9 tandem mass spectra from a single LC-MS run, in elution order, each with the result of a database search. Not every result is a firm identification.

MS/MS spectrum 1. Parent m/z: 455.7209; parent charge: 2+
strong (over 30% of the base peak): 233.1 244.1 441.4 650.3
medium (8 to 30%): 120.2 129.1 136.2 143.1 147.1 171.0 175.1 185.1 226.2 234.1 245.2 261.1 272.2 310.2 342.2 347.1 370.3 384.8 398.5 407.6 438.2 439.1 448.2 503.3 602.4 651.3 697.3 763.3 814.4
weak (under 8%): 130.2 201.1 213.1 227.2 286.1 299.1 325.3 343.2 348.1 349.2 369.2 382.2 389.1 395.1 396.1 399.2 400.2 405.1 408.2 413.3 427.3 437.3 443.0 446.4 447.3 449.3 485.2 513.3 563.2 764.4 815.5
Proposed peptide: FISDTCPK - confident, 99%
Ions assigned:
147.1  y(1)
244.1  y(2)
347.1  y(3)
448.2  y(4)
563.2  y(5)
650.3  y(6)
763.3  y(7)
382.2  y(7)^2
261.1  b(2)
348.1  b(3)
129.1  y(1)-18
226.2  y(2)-18
233.1  a(2)
449.3  y(4) 13C
651.3  y(6) 13C

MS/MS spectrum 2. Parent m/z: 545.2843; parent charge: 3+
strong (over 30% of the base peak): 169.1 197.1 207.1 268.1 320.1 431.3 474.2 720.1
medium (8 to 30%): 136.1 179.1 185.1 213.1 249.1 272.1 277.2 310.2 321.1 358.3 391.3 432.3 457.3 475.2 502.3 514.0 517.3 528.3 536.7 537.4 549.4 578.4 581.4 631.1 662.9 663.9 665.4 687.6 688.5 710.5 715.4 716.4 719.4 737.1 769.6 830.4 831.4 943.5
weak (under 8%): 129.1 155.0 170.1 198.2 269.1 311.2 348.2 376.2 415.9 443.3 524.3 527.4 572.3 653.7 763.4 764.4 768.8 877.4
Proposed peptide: PVLYAM(ox)LDHSRSTK - confident, 99%
Ions assigned:
578.4  y(5)
715.4  y(6)
830.4  y(7)
415.9  y(7)^2
943.5  y(8)
581.4  y(10)^2
662.9  y(11)^2
719.4  y(12)^2
768.8  y(13)^2
197.1  b(2)
310.2  b(3)
129.1  y(1)-18
179.1  b(2)-18
169.1  a(2)
358.3  y(6)^2 or y(9)-18^3
474.2  y(4)-17 or y(12)-18^3
136.1  imm(Y)
716.4  y(6) 13C
831.4  y(7) 13C

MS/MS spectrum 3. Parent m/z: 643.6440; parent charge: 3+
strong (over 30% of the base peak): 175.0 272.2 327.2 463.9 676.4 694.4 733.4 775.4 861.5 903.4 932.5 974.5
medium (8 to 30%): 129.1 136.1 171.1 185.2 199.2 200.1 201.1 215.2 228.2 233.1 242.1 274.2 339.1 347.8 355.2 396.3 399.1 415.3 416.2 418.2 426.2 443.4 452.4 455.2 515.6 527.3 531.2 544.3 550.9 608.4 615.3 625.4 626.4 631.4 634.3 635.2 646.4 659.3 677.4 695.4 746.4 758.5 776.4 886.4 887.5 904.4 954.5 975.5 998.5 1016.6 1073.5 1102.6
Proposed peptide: ELLHSNPYAQEDIQDR as its M+1 isotope - confident, 99%
Ions assigned:
175.0  y(1)
418.2  y(3)
531.2  y(4)
646.4  y(5)
775.4  y(6)
903.4  y(7)
452.4  y(7)^2
974.5  y(8)
694.4  b(6)
347.8  b(6)^2
396.3  b(7)^2
954.5  b(8)
272.2  y(2)-18
758.5  y(6)-17
886.4  y(7)-17
676.4  b(6)-18
215.2  a(2)
136.1  imm(Y)
695.4  b(6) 13C
776.4  y(6) 13C
904.4  y(7) 13C
975.5  y(8) 13C

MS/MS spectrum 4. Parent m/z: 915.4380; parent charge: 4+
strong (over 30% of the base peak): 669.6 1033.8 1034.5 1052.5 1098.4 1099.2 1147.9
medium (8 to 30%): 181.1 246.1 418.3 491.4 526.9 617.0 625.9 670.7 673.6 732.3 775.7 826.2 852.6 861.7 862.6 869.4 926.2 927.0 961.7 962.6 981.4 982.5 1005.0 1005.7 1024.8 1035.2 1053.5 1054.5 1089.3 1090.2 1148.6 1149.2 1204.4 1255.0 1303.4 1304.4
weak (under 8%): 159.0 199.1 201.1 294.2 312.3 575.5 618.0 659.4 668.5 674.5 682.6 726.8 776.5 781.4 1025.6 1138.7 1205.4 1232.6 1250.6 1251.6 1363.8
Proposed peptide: WQHEEAAEAPTLVEGSAEATPDHRNEELLAEAR as its M+2 isotope - fairly confident, 95%
Ions assigned:
246.1  y(2)
669.6  y(11)^2
775.7  y(13)^2
826.2  y(14)^2
861.7  y(15)^2
926.2  y(16)^2
961.7  y(17)^2
1005.0  y(18)^2
1033.8  y(19)^2
1098.4  y(20)^2
1147.9  y(21)^2
1204.4  y(22)^2
1255.0  y(23)^2
1303.4  y(24)^2
869.4  y(24)^3
781.4  b(6)
852.6  b(7)
981.4  b(8)
491.4  b(8)^2
1052.5  b(9)
526.9  b(9)^2
575.5  b(10)^2
1250.6  b(11)
625.9  b(11)^2
1363.8  b(12)
682.6  b(12)^2
1024.8  y(19)-18^2
1138.7  y(21)-18^2
1034.5  b(9)-18
1232.6  b(11)-18
982.5  b(8) 13C
1053.5  b(9) 13C
1251.6  b(11) 13C

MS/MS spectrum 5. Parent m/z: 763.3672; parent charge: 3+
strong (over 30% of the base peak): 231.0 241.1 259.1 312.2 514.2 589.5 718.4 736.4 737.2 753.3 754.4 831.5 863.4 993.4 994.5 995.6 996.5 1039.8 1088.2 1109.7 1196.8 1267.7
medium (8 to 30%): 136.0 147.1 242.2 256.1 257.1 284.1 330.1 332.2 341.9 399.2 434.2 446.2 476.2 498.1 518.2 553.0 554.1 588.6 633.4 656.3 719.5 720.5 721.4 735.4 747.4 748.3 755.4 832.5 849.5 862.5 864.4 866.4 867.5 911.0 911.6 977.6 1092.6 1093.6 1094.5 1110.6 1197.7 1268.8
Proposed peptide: unassigned

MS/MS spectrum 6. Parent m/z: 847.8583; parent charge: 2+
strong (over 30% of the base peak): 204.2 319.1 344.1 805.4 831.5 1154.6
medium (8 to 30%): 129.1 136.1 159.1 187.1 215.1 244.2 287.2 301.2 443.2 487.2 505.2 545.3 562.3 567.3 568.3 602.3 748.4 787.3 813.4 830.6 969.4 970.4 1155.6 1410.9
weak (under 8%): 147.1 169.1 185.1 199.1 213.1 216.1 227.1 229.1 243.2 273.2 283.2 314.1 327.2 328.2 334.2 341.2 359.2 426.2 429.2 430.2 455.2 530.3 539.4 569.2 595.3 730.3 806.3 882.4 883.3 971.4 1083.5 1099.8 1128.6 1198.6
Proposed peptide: EGFYDLSAEDPYGCK as its M+1 isotope - leaning, 80%
Ions assigned:
147.1  y(1)
567.3  y(5)
882.4  y(8)
969.4  y(9)
187.1  b(2)
334.2  b(3)
883.3  b(8)
129.1  y(1)-18
169.1  b(2)-18
159.1  a(2)
136.1  imm(Y)

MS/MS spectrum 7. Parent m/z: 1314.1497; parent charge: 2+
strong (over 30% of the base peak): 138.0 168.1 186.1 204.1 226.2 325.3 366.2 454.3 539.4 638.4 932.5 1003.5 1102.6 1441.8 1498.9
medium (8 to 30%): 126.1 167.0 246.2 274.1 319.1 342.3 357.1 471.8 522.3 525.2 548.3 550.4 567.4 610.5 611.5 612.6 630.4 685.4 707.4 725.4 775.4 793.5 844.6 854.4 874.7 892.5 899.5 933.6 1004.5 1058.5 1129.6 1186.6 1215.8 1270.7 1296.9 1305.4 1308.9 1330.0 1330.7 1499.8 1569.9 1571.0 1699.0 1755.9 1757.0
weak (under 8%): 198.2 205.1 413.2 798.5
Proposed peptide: PQVELASFGEAGPEIVAPSAEGTAGSR - confident, 99%
Ions assigned:
319.1  y(3)
548.3  y(6)
932.5  y(10)
1003.5  y(11)
1102.6  y(12)
1215.8  y(13)
1441.8  y(15)
1498.9  y(16)
1569.9  y(17)
1699.0  y(18)
1755.9  y(19)
226.2  b(2)
325.3  b(3)
454.3  b(4)
567.4  b(5)
638.4  b(6)
725.4  b(7)
1058.5  b(10)
1129.6  b(11)
1186.6  b(12)
550.4  b(5)-17
707.4  b(7)-18
854.4  b(8)-18
198.2  a(2)
539.4  a(5)
610.5  a(6)
1305.4  precursor-18^2
933.6  y(10) 13C
1004.5  y(11) 13C
1499.8  y(16) 13C
1571.0  y(17) 13C
1757.0  y(19) 13C

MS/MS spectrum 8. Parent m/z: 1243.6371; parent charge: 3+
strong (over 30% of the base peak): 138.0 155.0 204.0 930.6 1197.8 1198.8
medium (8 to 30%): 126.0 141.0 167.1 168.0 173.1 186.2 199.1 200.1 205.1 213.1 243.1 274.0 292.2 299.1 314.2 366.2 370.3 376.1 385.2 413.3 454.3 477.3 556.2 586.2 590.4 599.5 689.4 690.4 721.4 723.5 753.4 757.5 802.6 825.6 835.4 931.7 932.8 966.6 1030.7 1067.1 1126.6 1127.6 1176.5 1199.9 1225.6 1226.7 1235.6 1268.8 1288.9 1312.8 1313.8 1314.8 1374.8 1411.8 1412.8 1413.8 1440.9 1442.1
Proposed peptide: ALNALCNGLIEELNQALETFEQDPAVGAIVLTGGDK as its M+2 isotope - fairly confident, 85%
Ions assigned:
376.1  y(4)
477.3  y(5)
590.4  y(6)
689.4  y(7)
802.6  y(8)
930.6  y(10)
1197.8  y(13)
599.5  y(13)^2
1312.8  y(14)
1440.9  y(15)
1030.7  y(20)^2
299.1  b(3)
370.3  b(4)
586.2  b(6)
757.5  b(8)
966.6  b(10)-17
690.4  y(7) 13C
931.7  y(10) 13C
1313.8  y(14) 13C
1442.1  y(15) 13C

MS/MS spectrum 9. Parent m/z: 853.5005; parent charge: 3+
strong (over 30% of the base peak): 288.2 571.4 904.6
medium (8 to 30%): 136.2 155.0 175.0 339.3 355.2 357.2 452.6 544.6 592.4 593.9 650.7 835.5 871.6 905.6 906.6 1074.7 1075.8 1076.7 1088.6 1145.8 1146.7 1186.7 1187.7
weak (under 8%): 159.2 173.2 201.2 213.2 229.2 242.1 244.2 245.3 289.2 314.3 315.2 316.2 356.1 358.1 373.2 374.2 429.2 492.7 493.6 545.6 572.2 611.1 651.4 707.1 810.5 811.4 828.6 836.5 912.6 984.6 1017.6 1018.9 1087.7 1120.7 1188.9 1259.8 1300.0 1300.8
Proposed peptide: LPYVALDVICVLLAGLPFAILTSR as its M+1 isotope - confident, 99%
Ions assigned:
904.6  y(8)
1017.6  y(9)
1074.7  y(10)
1145.8  y(11)
374.2  b(3)
871.6  b(8)
984.6  b(9)
1087.7  b(10)
1186.7  b(11)
593.9  b(11)^2
650.7  b(12)^2
707.1  b(13)^2
244.2  y(2)-18
245.3  y(2)-17
571.4  y(5)-18
136.2  imm(Y)
572.2  y(5)-18 13C
905.6  y(8) 13C
1146.7  y(11) 13C

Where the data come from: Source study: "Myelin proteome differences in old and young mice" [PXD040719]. Sample source (organism): Mus musculus. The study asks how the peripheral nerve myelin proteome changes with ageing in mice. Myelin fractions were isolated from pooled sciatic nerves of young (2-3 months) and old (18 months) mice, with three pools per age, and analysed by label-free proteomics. The proteins had been digested by trypsin. Instrument used: Orbitrap Fusion Lumos. Fragmentation used: HCD. The fragment scans are low resolution (about ±0.5 m/z).